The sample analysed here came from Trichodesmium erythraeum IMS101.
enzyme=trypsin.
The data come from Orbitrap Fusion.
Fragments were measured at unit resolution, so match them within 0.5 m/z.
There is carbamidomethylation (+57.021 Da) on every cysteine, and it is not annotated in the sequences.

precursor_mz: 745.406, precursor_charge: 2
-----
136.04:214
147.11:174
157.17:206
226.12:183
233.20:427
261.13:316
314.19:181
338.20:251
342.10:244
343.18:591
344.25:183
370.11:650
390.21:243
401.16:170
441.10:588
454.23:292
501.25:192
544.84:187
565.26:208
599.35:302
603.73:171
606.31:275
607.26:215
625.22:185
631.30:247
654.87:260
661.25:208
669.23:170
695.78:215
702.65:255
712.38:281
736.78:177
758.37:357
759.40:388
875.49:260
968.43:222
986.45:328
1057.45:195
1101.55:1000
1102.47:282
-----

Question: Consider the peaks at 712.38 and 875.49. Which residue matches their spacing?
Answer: Difference 163.11, in line with tyrosine (Y) (residue mass 163.06).

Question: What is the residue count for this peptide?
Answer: Peptide length = 12 residues.

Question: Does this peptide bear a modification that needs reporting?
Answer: No modification to report.

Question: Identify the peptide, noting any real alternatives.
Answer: FLQPEYLQQPVK (confidence 0.99)

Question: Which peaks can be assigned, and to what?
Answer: y1 at 147.11 | y3 at 343.18 | y5 at 599.35 | y6 at 712.38 | y7 at 875.49 | y9 at 1101.55 | b2 at 261.13 | y4-NH3 at 454.23 | y10-H2O++ at 606.31 | a2 at 233.20 | imm. Y at 136.04 | y9 M+1 at 1102.47

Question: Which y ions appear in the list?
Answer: y1, y3, y5, y6, y7 and y9.